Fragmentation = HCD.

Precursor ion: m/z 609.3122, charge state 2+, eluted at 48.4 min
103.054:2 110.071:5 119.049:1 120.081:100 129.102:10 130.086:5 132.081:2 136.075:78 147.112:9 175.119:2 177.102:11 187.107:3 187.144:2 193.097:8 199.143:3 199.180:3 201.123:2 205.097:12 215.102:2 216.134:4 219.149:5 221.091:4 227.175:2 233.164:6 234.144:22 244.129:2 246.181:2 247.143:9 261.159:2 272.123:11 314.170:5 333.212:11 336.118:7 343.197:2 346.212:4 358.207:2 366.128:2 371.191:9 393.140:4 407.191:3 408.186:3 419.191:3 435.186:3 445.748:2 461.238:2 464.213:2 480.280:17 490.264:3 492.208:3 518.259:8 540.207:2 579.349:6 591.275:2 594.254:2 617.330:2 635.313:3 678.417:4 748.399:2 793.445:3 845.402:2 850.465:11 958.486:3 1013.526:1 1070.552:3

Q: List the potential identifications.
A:
1. FGYGDVVFVSK, near certain

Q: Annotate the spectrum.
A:
mz,ion
120.08,immonium F
136.08,immonium Y
234.14,y2
480.28,y4
205.10,b2
272.12,internal GDV
850.47,y8
333.21,y3
177.10,a2
129.10,y1-H2O
147.11,y1
371.19,internal GDVV
247.14,internal VF
193.10,internal GY-CO
336.12,internal YGD
579.35,y5
130.09,y1-NH3
219.15,internal VF-CO
314.17,internal DVV
221.09,internal GY
346.21,internal VVF
216.13,y2-H2O
678.42,y6
393.14,internal GYGD
1070.55,y10
793.45,y7
435.19,internal YGDV
187.11,internal VS
199.14,internal VV
461.24,internal DVVF
215.10,internal DV
540.21,b5
1013.53,y9

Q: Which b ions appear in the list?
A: b2 and b5.

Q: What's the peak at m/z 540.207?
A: The peak at m/z 540.207 comes from b5, that is, the first 5 residues (FGYGD), charge 1+.

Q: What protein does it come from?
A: Ketohexokinase (KHK, P50053), residues 183 to 193.

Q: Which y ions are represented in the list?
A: y1, y2, y3, y4, y5, y6, y7, y8, y9 and y10.